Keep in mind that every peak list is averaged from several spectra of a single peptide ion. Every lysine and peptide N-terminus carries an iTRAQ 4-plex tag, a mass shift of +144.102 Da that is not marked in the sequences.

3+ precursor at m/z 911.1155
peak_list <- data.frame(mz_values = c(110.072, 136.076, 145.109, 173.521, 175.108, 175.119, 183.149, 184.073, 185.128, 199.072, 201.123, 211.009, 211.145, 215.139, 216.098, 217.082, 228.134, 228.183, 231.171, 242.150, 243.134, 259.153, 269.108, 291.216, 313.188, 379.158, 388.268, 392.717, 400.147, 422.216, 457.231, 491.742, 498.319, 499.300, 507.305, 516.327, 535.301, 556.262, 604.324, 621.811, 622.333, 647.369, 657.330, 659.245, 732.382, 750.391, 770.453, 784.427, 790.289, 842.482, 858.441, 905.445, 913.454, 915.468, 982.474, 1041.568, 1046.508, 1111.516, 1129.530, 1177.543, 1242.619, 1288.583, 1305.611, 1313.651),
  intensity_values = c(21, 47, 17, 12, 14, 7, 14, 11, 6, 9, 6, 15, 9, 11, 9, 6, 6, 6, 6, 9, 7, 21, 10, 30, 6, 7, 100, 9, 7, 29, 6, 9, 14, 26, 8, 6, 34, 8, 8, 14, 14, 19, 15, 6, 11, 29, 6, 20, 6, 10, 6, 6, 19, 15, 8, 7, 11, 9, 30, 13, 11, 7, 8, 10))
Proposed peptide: NYISQYSEIAIQMMMHMQPK (near certain, 99%)
Chemical formula: C114[13C]6H191N29[15N]2O33S4
Explained intensity: 79%
Peak identities: H immonium at 110.072, Y immonium at 136.076, cleaved tag at 145.109, internal IA at 185.128, internal SE-H2O at 199.072, internal IS at 201.123, internal EI-CO at 215.139, internal SQ at 216.098, internal SE at 217.082, internal IQ at 242.150, internal EI at 243.134, b1 at 259.153, internal MH at 269.108, y1 at 291.216, internal AIQ at 313.188, internal SQY at 379.158, y2 at 388.268, y5++ at 392.717, internal MMH at 400.147, b2 at 422.216, y3-H2O at 498.319, y3-NH3 at 499.300, a3 at 507.305, y3 at 516.327, b3 at 535.301, b4-H2O at 604.324, b4 at 622.333, y4 at 647.369, b5-H2O at 732.382, b5 at 750.391, y5 at 784.427, parent-NH3+++ at 905.445, b6 at 913.454, y6 at 915.468, b7-H2O at 982.474, y7 at 1046.508, b8-H2O at 1111.516, b8 at 1129.530, y8 at 1177.543, b9 at 1242.619, y9-NH3 at 1288.583, y9 at 1305.611, b10 at 1313.651

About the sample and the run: Species: Plasmodium falciparum. MS2 fragmentation method: HCD.